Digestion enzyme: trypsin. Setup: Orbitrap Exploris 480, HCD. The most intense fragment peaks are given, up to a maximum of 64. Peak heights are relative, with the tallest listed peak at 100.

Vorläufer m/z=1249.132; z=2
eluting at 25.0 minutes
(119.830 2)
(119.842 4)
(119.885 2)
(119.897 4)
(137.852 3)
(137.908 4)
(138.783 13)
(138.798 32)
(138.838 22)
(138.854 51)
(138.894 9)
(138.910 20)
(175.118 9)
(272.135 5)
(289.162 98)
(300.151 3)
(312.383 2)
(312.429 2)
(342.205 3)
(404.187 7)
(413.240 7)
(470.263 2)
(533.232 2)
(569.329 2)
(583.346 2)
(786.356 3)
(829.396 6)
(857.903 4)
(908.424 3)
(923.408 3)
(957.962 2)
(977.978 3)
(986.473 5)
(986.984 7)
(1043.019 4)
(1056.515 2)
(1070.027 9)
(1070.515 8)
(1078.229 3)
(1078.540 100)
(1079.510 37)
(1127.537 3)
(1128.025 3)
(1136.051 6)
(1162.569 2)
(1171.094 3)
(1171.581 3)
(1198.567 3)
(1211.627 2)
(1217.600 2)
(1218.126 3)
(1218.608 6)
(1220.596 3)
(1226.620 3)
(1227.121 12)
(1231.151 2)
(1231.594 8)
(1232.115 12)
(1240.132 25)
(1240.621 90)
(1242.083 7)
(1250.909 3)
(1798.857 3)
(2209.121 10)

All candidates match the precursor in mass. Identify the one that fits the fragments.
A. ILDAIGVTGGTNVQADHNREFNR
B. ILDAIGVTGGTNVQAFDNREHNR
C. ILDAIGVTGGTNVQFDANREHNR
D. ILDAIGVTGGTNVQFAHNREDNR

Answer: D
Matched b and y ion counts: 14 for A, 14 for B, 14 for C and 16 for D.

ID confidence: 99%
Labelled peaks: y1 (175.118), y2-NH3 (272.135), y2 (289.162), b3 (342.205), y3 (404.187), b4 (413.240), y4 (533.232), b6 (583.346), y6-NH3 (786.356), y14^2 (829.396), y15^2 (857.903), y16^2 (908.424), y7-NH3 (923.408), y17^2 (957.962), y18^2 (986.473), y19^2 (1043.019), y20-NH3^2 (1070.027), y20^2 (1078.540), y21-NH3^2 (1127.537), y21^2 (1136.051), parent-H2O^2 (1240.132), parent-NH3^2 (1240.621), b21 (2209.121)